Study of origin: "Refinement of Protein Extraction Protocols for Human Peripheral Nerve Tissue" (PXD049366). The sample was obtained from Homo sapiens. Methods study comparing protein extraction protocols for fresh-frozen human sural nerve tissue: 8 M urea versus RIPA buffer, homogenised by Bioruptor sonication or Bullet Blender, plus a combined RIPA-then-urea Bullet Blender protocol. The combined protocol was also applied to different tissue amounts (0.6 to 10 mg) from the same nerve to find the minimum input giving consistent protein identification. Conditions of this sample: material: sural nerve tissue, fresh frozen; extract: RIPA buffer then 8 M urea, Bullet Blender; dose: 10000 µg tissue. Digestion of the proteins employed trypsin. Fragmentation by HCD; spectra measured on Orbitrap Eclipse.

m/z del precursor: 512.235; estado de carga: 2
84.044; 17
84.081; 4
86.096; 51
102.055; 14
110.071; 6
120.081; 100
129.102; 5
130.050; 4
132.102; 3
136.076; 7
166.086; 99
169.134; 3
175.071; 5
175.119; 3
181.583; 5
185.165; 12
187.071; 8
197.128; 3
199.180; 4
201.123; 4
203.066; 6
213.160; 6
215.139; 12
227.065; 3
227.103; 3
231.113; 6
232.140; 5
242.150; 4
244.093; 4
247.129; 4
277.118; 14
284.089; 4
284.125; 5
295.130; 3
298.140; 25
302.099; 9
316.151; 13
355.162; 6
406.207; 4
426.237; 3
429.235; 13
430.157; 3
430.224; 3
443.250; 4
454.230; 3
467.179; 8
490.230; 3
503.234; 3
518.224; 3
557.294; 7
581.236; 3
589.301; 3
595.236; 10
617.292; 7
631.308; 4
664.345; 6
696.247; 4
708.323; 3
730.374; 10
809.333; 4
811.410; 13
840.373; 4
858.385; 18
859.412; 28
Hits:
  DSLLQDGEF - 99%
Modifications: none | Formula: C44H66N10O18 | Intensity explained: 68% | Bond coverage: 6 of 8 | Species: Homo sapiens | Residues the ladder does not order: D1-S2, D6-G7
Peak labels:
84.04  imm. E-H2O
86.10  imm. L/I
102.06  imm. E
120.08  imm. F
166.09  y(1)
175.07  a(2)
187.07  int. GE
201.12  int. SL
203.07  b(2)
242.15  int. LQ
244.09  int. QD
277.12  y(2)-H2O
284.09  int. DGE-H2O
295.13  y(2)
298.14  b(3)-H2O
302.10  int. DGE
316.15  b(3)
429.24  b(4)
430.16  int. QDGE
467.18  y(4)
503.23  prec-H2O^2
557.29  b(5)
595.24  y(5)
708.32  y(6)
840.37  b(8)-H2O
858.39  b(8)